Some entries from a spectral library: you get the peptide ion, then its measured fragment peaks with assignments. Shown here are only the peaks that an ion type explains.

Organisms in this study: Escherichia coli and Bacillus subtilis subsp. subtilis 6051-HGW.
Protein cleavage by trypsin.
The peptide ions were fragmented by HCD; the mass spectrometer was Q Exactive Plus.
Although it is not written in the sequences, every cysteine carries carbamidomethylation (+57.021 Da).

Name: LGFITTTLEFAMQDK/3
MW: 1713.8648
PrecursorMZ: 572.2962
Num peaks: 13
120.081 100 imm. F
215.138 11 internal-IT
243.135 10 internal-LE
244.094 9 internal-QD
262.138 19 y2
318.180 14 b3
373.172 17 y3-NH3
390.197 12 y3
419.229 12 internal-GFIT
521.240 49 y4
592.276 55 y5
739.345 46 y6
868.395 18 y7
Conf.: 99%

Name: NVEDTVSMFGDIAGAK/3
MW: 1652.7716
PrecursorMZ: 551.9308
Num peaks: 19
120.081 100 imm. F
129.102 10 y1-H2O
130.086 8 y1-NH3
147.113 4 y1
186.125 30 a2
201.121 4 y2-NH3
214.118 18 b2
217.080 4 internal-DT
275.171 18 y3
286.138 6 internal-GDI
320.125 4 internal-FGD
346.210 21 y4
459.291 28 y5
541.227 5 b5-H2O
559.234 8 b5
574.319 10 y6
631.340 68 y7
778.410 62 y8
996.480 20 y10
Conf.: 99%

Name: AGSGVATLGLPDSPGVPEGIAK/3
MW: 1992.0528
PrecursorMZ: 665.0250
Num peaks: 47
147.113 6 y1
155.082 14 internal-PG
157.097 2 internal-GV
185.092 6 internal-SP
199.107 3 internal-PE-CO
213.088 26 internal-PD
218.150 12 y2
224.103 3 internal-SPG-H2O
227.102 2 internal-PE
242.113 3 internal-SPG
254.150 12 internal-PGV
272.160 3 internal-VAT
282.110 3 internal-PDS-H2O
284.125 8 internal-PEG
300.120 25 internal-PDS
307.680 7 y6²⁺
341.183 3 internal-SPGV
343.196 4 internal-ATLG
344.194 8 a5
354.177 3 b5-H2O
372.189 8 b5
388.256 8 y4
397.210 7 internal-PEGI
425.217 3 b6-H2O
434.251 27 y9²⁺
443.228 5 b6
468.249 5 internal-PEGIA
468.762 6 y10-H2O²⁺
477.768 6 y10²⁺
526.265 7 b7-H2O
544.273 2 b7
553.265 5 internal-PDSPGV
583.806 15 y12²⁺
596.345 5 y6-H2O
614.351 100 y6
639.349 7 b8-H2O
657.353 2 b8
696.369 8 b9-H2O
713.421 8 y7
714.386 6 b9
770.440 22 y8
809.451 13 b10-H2O
827.463 6 b10
867.495 44 y9
954.526 13 y10
1069.553 6 y11
1166.608 17 y12
Conf.: 99%

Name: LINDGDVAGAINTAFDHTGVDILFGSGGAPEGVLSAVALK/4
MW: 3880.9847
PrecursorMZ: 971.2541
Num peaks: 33
284.125 5 internal-PEG
331.234 7 y3
383.193 4 internal-PEGV
402.123 7 internal-NDGD
430.304 4 y4
456.245 2 b4
496.279 4 internal-PEGVL
501.337 2 y5
542.324 51 y11²⁺
577.845 4 y12²⁺
588.377 9 y6
628.298 6 b6
701.454 13 y7
710.338 2 b7-NH3
727.359 4 b7
798.402 2 b8
800.529 2 y8
857.546 15 y9
909.435 2 b10-NH3
926.450 2 b10
986.589 6 y10
1039.527 2 b11
1040.498 5 b21-NH3²⁺
1048.999 21 b21²⁺
1083.641 100 y11
1097.034 3 b22-NH3²⁺
1105.541 16 b22²⁺
1154.664 4 y12
1162.083 9 b23²⁺
1211.693 10 y13
1268.728 9 y14
1355.760 2 y15
1412.760 7 y16
Conf.: 99%

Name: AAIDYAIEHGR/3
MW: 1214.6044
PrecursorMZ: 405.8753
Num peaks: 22
86.097 100 imm. L/I
110.072 3 imm. H
115.087 20 a2
136.076 15 imm. Y
143.082 8 b2
157.133 11 internal-AI-CO
175.119 2 y1
185.128 2 internal-AI
201.123 2 internal-ID-CO
207.113 2 internal-YA-CO
229.118 4 internal-ID
232.141 2 y2
235.107 2 internal-YA
251.102 13 internal-DY-CO
279.097 7 internal-DY
306.165 3 y5²⁺
341.684 4 y6²⁺
350.135 5 internal-DYA
369.199 7 y3
423.217 3 y7²⁺
480.729 2 y8²⁺
498.240 6 y4
Conf.: 99%

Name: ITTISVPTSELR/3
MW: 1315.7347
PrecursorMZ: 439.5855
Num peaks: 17
171.113 30 internal-PT-CO
175.119 16 y1
187.144 100 a2
197.128 13 b2-H2O
199.107 8 internal-PT
201.124 7 internal-IS
215.139 40 b2
288.203 49 y2
298.177 15 b3-H2O
302.172 12 internal-TIS
351.693 64 y6²⁺
385.209 15 internal-SVPT
504.278 65 y4
605.328 60 y5
684.365 78 y6-H2O
702.380 85 y6
870.469 19 y8-H2O
Conf.: 99%